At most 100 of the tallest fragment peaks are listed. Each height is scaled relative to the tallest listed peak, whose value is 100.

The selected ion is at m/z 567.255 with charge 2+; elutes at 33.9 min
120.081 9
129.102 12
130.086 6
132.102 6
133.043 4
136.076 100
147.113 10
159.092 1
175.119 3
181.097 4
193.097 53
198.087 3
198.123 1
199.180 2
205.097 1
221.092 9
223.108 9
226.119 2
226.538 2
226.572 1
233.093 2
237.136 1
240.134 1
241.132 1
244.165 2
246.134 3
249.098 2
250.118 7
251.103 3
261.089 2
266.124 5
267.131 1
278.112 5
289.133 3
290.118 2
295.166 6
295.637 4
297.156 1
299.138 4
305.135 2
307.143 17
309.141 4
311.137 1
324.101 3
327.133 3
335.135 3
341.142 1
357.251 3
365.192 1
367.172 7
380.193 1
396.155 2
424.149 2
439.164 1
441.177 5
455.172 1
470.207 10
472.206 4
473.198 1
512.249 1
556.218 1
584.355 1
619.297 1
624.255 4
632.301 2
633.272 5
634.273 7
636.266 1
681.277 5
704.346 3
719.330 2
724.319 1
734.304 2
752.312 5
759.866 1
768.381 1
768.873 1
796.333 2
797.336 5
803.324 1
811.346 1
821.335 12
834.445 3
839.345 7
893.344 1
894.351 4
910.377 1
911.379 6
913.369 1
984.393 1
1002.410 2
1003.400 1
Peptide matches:
  HQTPC(+57.02)GASYL (0.99)
Elemental formula: C48H72N14O16S; Calculated mass: 1132.4971 Da; Protein: AICAR transformylase/IMP cyclohydrolase PurH (Ferpe_1967, H9UES2); Location: 78-87; Taxon: Fervidobacterium pennivorans; Neutral mass: 1132.495 Da; Order taken from the database: H1-Q2, P4-C5
Assignments: y1 = 132.10, imm(C(cam)) = 133.04, imm(Y) = 136.08, b2-NH3 = 249.10, b2 = 266.12, y2 = 295.17, b6++ = 341.14, b3 = 367.17, b5 = 624.26, b6 = 681.28, a7 = 724.32, b7-H2O = 734.30, b7 = 752.31, a8 = 811.35, b8-H2O = 821.34, b8 = 839.35, b9-H2O = 984.39, b9 = 1002.41

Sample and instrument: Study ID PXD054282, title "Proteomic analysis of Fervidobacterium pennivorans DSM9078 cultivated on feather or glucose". Species: Fervidobacterium pennivorans DSM 9078. Protease: trypsin. MS/MS acquired on Orbitrap Exploris 480.